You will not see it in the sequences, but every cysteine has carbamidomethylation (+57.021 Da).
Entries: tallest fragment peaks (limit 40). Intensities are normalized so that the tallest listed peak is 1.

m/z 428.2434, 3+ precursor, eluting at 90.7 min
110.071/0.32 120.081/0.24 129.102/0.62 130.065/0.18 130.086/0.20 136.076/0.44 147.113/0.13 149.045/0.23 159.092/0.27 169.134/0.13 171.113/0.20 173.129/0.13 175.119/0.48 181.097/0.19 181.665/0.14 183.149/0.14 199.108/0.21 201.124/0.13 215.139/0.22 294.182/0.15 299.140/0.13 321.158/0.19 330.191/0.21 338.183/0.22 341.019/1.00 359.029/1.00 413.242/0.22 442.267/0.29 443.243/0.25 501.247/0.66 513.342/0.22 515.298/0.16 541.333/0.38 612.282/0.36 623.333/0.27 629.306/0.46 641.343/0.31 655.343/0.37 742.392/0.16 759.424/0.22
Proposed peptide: KAEIVLQYYR (99%)
Chemical formula: C60H95N15O16
Mass error: +0.2 ppm
Fragment annotation:
imm(Y)	136.08
y1	175.12
y2-NH3	321.16
y2	338.18
int. AEIV	413.24
b4	442.27
y3	501.25
a5	513.34
b5	541.33
y4-NH3	612.28
y4	629.31
y5	742.39

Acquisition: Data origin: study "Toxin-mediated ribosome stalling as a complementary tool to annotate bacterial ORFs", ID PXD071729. Species: Mycobacterium tuberculosis H37Rv. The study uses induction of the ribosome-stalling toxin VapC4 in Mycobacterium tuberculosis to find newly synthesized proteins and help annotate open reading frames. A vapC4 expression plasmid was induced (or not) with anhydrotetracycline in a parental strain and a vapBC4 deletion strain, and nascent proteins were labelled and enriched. Cleavage enzyme: trypsin. The peptides were measured on Orbitrap Eclipse.